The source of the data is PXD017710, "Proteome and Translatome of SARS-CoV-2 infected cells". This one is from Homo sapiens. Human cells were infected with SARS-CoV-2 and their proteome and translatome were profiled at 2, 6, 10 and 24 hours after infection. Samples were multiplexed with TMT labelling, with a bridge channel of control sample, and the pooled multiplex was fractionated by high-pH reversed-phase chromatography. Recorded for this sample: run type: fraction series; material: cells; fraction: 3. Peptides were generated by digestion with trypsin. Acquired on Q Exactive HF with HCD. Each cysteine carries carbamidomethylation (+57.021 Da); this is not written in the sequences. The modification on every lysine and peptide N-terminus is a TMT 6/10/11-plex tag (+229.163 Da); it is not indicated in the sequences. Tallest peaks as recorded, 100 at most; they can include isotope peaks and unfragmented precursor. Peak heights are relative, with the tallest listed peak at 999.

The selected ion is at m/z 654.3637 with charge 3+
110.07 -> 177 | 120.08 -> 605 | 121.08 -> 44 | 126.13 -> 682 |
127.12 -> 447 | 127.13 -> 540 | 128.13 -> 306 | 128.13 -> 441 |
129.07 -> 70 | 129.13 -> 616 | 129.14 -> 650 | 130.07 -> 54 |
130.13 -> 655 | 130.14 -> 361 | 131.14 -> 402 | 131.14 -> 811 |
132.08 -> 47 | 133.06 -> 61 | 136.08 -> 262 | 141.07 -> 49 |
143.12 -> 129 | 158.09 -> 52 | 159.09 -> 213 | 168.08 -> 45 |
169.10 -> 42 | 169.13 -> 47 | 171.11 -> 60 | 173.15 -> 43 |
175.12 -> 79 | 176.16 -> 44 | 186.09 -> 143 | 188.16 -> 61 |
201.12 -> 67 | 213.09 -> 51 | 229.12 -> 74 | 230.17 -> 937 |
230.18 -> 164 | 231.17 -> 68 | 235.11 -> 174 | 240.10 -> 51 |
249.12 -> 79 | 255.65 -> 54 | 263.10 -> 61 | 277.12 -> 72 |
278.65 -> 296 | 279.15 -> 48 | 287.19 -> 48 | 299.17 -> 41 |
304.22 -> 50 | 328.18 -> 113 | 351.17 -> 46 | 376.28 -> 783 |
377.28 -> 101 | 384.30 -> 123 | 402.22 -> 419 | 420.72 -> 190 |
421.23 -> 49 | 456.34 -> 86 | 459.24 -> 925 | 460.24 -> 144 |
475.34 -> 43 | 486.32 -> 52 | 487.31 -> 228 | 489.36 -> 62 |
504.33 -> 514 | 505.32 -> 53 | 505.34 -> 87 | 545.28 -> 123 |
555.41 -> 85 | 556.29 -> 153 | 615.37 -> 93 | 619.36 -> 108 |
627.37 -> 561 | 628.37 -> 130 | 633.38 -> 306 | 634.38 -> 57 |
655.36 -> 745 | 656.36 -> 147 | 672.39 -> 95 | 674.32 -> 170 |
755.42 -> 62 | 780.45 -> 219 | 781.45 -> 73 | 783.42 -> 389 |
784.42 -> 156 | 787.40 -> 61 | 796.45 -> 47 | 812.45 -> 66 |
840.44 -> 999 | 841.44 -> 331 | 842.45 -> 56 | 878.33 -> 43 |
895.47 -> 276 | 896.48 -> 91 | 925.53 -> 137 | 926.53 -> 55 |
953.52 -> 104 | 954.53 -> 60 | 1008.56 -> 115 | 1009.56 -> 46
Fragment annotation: immonium F at 120.08; immonium F 13C at 121.08; tag reporter at 126.13; tag reporter at 127.12; tag reporter at 127.13; tag reporter at 128.13; tag reporter at 128.13; tag reporter at 129.13; tag reporter at 129.14; tag reporter at 130.13; tag reporter at 130.14; tag reporter at 131.14; tag reporter at 131.14; internal GI-CO at 143.12; internal QG-CO at 158.09; internal GI at 171.11; internal QG at 186.09; internal IN[Deamidated]-CO at 201.12; internal IN[Deamidated] at 229.12; cleaved tag at 230.17; cleaved tag 13C at 231.17; internal N[Deamidated]F-CO at 235.11; internal FE-CO at 249.12; internal N[Deamidated]F at 263.10; internal FE at 277.12; b1 at 287.19; internal QGI at 299.17; y1 at 376.28; y1 13C at 377.28; b2 at 402.22; b3 at 459.24; b3 13C at 460.24; y2-H2O at 486.32; y2-NH3 at 487.31; y2 at 504.33; y2 13C at 505.34; b4 at 556.29; y3-H2O at 615.37; y3 at 633.38; y3 13C at 634.38; a6 at 755.42; y4 at 780.45; y4 13C at 781.45; b6 at 783.42; b6 13C at 784.42; a7 at 812.45; b7 at 840.44; b7 13C at 841.44; b7 13C2 at 842.45; y5 at 895.47; y5 13C at 896.48; a8 at 925.53; a8 13C at 926.53; b8 at 953.52; b8 13C at 954.53; y6 at 1008.56; y6 13C at 1009.56
Matches: {"GDGPVQGIIN[Deamidated]FEQK": "high, 99%"}
PTMs: deamidation on N10; Formula: C82[13C]8H143N19[15N]2O27; Calculated monoisotopic mass: 1960.0671 Da; Precursor error: +1.1 ppm; Share of listed intensity explained: 75%; Cleavages seen: 12 of 13; Protein: Superoxide dismutase [Cu-Zn] (SOD1, P00441); Taxon: Homo sapiens; Neutral mass: 1960.069 Da; Residues whose order the peaks leave open: V5-Q6